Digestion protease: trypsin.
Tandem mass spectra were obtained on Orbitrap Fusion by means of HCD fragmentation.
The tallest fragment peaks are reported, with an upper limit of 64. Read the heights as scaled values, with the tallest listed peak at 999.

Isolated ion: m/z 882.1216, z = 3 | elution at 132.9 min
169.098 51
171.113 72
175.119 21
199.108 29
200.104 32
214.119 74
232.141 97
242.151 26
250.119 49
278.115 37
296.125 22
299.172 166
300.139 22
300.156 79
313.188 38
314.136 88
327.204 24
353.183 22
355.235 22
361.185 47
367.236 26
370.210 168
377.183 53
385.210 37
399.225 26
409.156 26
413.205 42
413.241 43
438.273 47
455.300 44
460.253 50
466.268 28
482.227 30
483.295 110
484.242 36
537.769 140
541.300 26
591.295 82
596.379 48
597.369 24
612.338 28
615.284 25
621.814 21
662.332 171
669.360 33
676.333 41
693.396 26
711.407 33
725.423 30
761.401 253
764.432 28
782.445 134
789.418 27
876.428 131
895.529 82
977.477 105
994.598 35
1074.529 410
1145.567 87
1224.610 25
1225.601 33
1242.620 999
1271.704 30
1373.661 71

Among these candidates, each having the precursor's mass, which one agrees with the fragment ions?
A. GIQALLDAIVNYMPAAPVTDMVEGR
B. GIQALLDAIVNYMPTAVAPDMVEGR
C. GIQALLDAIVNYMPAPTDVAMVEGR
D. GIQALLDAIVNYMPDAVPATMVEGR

Answer C: GIQALLDAIVNYMPAPTDVAMVEGR.

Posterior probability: 0.99
Assignments: PA internal (169.098), b2 (171.113), y1 (175.119), PT internal (199.108), QA internal (200.104), VN internal (214.119), y2 (232.141), IQ internal (242.151), NY-CO internal (250.119), NY internal (278.115), PTD-H2O internal (296.125), b3 (299.172), MPA internal (300.139), LDA internal (300.156), IQA internal (313.188), PTD internal (314.136), IVN internal (327.204), b4-NH3 (353.183), y3 (361.185), b4 (370.210), VNY internal (377.183), DAIV internal (399.225), NYM internal (409.156), PTDV internal (413.205), ALLD internal (413.241), a5 (455.300), y4 (460.253), b5-NH3 (466.268), PAPTD internal (482.227), b5 (483.295), PTDVA internal (484.242), y10^2 (537.769), y5 (591.295), b6 (596.379), PTDVAM internal (615.284), y12^2 (621.814), y6 (662.332), b7-H2O (693.396), b7 (711.407), y7 (761.401), b8-H2O (764.432), b8 (782.445), y8 (876.428), b9 (895.529), y9 (977.477), b10 (994.598), y10 (1074.529), y11 (1145.567), y12-H2O (1224.610), y12-NH3 (1225.601), y12 (1242.620), b12 (1271.704), y13 (1373.661)